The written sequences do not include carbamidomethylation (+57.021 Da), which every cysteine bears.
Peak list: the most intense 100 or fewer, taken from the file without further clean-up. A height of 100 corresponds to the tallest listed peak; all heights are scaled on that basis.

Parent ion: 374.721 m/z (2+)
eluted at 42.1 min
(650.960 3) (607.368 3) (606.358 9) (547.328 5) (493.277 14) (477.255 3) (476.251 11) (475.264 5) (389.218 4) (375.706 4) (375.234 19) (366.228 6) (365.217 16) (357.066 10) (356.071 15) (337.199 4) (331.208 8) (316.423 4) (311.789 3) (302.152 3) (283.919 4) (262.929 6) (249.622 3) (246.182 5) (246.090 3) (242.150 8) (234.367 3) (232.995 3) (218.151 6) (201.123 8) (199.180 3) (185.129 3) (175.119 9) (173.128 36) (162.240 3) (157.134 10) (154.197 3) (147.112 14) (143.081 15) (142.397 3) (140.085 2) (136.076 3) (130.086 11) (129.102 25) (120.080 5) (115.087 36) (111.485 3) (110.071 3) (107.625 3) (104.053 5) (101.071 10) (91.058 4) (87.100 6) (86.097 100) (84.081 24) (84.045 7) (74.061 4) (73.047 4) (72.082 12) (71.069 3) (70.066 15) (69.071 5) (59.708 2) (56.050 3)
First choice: AAIQFAK (very strong, 99%)
Mods: none
Formula: C35H57N9O9
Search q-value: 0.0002
Source protein: Alkaline phosphatase 4 (BATR1942_02305, A0ABM5LUH3)
Residues the ladder does not order: none
Annotation: 147.112 y_1, 218.151 y_2, 365.217 y_3, 493.277 y_4, 606.358 y_5, 143.081 b_2, 129.102 y_1-H2O, 130.086 y_1-NH3, 201.123 y_2-NH3, 475.264 y_4-H2O, 476.251 y_4-NH3, 115.087 a_2, 157.134 int AI-CO, 185.129 int AI, 242.150 int IQ, 389.218 int IQF, 84.045 Q-NH3 immonium, 84.081 K-NH3 immonium, 86.097 L/I immonium, 101.071 Q immonium, 120.080 F immonium, 87.100 L/I immonium 13C, 477.255 y_4-NH3 13C

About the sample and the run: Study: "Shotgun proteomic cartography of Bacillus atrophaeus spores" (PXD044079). Taxon: Bacillus atrophaeus ATCC 9372. Recorded for this sample: strain: ATCC 9372; material: spores; extract: SDS-PAGE single band, trypsin digest. Proteolysis: trypsin. Instrument | Q Exactive HF.